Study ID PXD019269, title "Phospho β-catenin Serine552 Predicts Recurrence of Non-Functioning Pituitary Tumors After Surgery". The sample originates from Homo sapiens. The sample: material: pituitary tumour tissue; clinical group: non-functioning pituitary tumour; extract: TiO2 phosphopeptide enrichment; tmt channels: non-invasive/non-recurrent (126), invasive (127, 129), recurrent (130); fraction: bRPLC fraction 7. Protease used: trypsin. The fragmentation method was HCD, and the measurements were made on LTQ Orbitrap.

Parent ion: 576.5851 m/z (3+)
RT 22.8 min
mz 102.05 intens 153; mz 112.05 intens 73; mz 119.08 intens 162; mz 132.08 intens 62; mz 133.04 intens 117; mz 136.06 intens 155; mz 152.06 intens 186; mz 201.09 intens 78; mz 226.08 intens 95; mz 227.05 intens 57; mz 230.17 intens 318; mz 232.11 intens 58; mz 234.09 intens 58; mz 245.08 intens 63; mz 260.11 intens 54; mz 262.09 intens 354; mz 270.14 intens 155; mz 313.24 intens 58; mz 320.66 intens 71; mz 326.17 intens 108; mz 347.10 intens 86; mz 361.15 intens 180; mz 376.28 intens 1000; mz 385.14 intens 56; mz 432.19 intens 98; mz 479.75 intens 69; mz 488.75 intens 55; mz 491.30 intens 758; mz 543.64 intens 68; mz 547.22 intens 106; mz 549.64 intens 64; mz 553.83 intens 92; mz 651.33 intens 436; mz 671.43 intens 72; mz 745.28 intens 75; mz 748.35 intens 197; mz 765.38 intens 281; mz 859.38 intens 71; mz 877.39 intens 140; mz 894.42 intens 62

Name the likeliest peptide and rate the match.
TC[Carbamidomethyl]VADESAENC[Carbamidomethyl]DK[TMT6plex], probability 99%

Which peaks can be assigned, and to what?
immonium E = 102.05; immonium C(cam) = 133.04; internal AE = 201.09; cleaved tag = 230.17; internal C[Carbamidomethyl]V-28 = 232.11; a2 = 234.09; internal DE = 245.08; internal C[Carbamidomethyl]V = 260.11; b2 = 262.09; y3^2+ = 326.17; b3 = 361.15; y1 = 376.28; b4 = 432.19; y2 = 491.30; b5 = 547.22; y3 = 651.33; b7-18 = 745.28; y4-17 = 748.35; y4 = 765.38; y5-17 = 877.39; y5 = 894.42

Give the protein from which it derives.
Albumin (ALB, P02768), residues 76 to 88.